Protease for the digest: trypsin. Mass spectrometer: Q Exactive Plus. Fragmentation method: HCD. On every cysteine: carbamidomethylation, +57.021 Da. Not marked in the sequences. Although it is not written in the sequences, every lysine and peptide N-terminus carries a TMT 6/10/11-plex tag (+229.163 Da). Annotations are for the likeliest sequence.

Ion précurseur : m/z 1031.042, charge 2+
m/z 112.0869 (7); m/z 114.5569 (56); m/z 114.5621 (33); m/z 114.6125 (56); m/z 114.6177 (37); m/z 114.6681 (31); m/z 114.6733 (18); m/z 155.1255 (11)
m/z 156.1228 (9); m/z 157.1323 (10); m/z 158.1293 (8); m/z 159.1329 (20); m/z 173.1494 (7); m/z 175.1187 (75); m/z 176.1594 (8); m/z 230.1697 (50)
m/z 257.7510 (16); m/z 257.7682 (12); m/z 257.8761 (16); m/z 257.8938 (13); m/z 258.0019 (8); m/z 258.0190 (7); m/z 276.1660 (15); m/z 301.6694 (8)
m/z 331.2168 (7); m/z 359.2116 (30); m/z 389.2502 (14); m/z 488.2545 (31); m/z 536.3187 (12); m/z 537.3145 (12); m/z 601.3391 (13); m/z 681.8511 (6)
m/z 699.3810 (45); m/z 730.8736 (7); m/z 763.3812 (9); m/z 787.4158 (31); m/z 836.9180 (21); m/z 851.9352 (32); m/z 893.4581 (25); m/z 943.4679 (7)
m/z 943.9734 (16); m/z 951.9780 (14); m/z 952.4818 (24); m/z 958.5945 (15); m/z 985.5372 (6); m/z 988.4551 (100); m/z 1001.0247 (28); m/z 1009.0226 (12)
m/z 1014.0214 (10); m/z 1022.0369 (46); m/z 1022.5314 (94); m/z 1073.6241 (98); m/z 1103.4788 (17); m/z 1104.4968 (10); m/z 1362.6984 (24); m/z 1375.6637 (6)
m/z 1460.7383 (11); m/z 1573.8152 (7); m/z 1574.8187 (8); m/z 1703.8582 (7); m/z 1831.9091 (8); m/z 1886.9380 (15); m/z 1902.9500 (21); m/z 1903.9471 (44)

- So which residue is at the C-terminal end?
  Arginine, i.e. R.

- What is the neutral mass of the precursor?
  Computed: 2060.069 Da. Method: (m/z − 1.00728) × 2.

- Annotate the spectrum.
  175.1187 is y1 +R, 276.1660 is y2 +T, 389.2502 is y3 +L, 536.3187 is y4 +F, 699.3810 is y5 +Y, 988.4551 is y7 +CE, 1103.4788 is y8 +D, 1460.7383 is y9 +K, 730.8736 is y9(2+), 1573.8152 is y10 +L, 787.4158 is y10(2+), 851.9352 is y11(2+) +E, 359.2116 is b1 +E, 488.2545 is b2 +E, 601.3391 is b3 +L, 958.5945 is b4 +K, 1073.6241 is b5 +D, 1362.6984 is b7 +CE, 681.8511 is b7(2+), 763.3812 is b8(2+) +Y, 836.9180 is b9(2+) +F, 893.4581 is b10(2+) +L, 943.9734 is b11(2+) +T, 331.2168 is a1, 1022.0369 is precursor-H2O(2+), 1022.5314 is precursor-NH3(2+), 112.0869 is R-NH3 immonium, 230.1697 is intact tag, 1574.8187 is y10 M+1

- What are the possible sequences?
  EELKDCEYFLTR
Probability correct: 0.99

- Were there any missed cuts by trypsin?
  Missed after K4; count 1.

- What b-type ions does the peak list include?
  b1, b2, b3, b4, b5, b7, b8, b9, b10 and b11.

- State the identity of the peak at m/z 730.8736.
  It is y9(2+) at m/z 730.8736: the last 9 residues (KDCEYFLTR), charge 2+.